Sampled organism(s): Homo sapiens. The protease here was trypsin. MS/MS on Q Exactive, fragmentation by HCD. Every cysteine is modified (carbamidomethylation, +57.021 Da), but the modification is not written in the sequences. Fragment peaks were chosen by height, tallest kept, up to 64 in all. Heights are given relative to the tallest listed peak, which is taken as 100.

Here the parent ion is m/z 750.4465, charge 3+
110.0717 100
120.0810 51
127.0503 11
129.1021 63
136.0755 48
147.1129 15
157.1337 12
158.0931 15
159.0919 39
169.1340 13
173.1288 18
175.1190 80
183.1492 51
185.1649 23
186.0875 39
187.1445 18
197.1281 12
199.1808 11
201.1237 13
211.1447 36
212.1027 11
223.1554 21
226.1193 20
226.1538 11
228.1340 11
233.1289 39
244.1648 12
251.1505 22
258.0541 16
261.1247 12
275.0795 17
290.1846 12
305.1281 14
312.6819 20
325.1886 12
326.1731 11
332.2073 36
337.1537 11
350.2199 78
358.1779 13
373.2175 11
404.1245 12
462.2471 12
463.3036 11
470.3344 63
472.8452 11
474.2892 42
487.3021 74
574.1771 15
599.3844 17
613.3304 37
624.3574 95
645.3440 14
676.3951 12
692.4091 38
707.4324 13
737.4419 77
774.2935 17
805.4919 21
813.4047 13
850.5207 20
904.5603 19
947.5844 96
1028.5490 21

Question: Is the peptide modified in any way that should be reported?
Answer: None to report.

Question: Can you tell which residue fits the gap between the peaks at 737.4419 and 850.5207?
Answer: The gap equals 113.0788 and corresponds to leucine or isoleucine (L/I), which has a residue mass of 113.0841.

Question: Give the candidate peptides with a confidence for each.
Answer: LVHLQTLVLNGNPLLHAQLR, 0.99

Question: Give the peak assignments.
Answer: 110.0717 [imm(H)] | 158.0931 [y(1)-NH3+] | 175.1190 [y(1)+] | 183.1492 [int(PL-CO)] | 185.1649 [a(2)+] | 211.1447 [int(PL)] | 212.1027 [int(NP)] | 223.1554 [int(HL-CO)] | 228.1340 [int(LN)] | 251.1505 [int(HL)] | 312.6819 [y(5)++] | 325.1886 [int(NPL)] | 332.2073 [b(3)-H2O+] | 350.2199 [b(3)+] | 463.3036 [b(4)+] | 474.2892 [y(8)++] | 487.3021 [y(4)+] | 624.3574 [y(5)+] | 692.4091 [b(6)+] | 737.4419 [y(6)+] | 805.4919 [b(7)+] | 850.5207 [y(7)+] | 904.5603 [b(8)+] | 947.5844 [y(8)+]

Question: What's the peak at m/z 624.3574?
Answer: m/z 624.3574 is assigned as y(5)+, that is, the last 5 residues (HAQLR), charge 1+.

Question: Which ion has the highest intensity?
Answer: The signal at m/z 110.0717 is annotated imm(H): the immonium ion of histidine.

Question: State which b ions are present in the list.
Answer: b3, b4, b6, b7 and b8.